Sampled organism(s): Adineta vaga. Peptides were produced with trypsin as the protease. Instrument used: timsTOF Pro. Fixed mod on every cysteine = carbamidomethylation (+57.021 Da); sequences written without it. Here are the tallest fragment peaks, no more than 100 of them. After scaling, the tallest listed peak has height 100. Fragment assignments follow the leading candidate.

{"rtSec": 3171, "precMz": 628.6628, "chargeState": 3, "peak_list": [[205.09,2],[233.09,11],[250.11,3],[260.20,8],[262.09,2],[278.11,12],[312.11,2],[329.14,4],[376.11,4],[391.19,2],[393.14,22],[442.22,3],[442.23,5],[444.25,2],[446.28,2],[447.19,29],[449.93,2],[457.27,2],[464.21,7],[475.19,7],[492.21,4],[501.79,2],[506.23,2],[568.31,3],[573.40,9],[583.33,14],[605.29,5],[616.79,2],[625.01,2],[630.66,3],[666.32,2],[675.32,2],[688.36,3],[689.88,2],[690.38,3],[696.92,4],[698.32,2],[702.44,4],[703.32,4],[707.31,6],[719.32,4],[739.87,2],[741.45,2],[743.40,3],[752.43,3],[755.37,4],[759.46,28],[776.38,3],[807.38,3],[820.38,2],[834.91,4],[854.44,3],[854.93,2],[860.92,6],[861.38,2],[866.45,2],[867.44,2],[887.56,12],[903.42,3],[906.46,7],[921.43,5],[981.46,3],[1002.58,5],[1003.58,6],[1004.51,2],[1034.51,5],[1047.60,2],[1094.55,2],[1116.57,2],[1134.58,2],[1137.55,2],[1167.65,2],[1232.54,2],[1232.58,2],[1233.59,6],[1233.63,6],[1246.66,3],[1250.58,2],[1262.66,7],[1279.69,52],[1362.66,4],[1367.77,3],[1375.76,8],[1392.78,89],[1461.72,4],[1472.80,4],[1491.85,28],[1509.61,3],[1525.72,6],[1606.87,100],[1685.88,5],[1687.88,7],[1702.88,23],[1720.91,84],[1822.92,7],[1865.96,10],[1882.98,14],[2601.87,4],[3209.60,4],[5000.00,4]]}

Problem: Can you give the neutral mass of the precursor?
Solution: That works out to 1882.967 Da: (m/z − 1.00728) × 3.

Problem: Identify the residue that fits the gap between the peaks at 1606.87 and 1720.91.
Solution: The match is asparagine (N): gap 114.04, residue mass 114.04.

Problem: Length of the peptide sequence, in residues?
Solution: A total of 16 residues.

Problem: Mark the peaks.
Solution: 260.20 = y2 +IK | 573.40 = y5 +TIV | 702.44 = y6 +E | 759.46 = y7 +G | 887.56 = y8 +K | 1002.58 = y9 +D | 501.79 = y9^2 | 583.33 = y10^2 +Y | 1279.69 = y11 +N | 1392.78 = y12 +L | 1491.85 = y13 +V | 1606.87 = y14 +D | 1720.91 = y15 +N | 278.11 = b2 +YN | 393.14 = b3 +D | 492.21 = b4 +V | 605.29 = b5 +L | 1525.72 = b13 | 741.45 = y7-H2O | 1262.66 = y11-NH3 | 475.19 = b4-NH3 | 860.92 = b15-NH3^2 | 464.21 = a4 | 329.14 = NDV internal | 442.23 = NDVL internal | 506.23 = LNYD internal

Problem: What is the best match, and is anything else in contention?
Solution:
* YNDVLNYDKGETIVIK (confidence 99%)

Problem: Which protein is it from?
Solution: non-specific serine/threonine protein kinase (EDS130_LOCUS7710, A0A813X2V2, Adineta ricciae), residues 3561 to 3576 (shared; other genes: 8).

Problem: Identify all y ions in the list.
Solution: y2, y5, y6, y7, y8, y9, y10, y11, y12, y13, y14 and y15.

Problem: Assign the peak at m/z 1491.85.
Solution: The ion y13 accounts for m/z 1491.85: the last 13 residues (VLNYDKGETIVIK), charge 1+.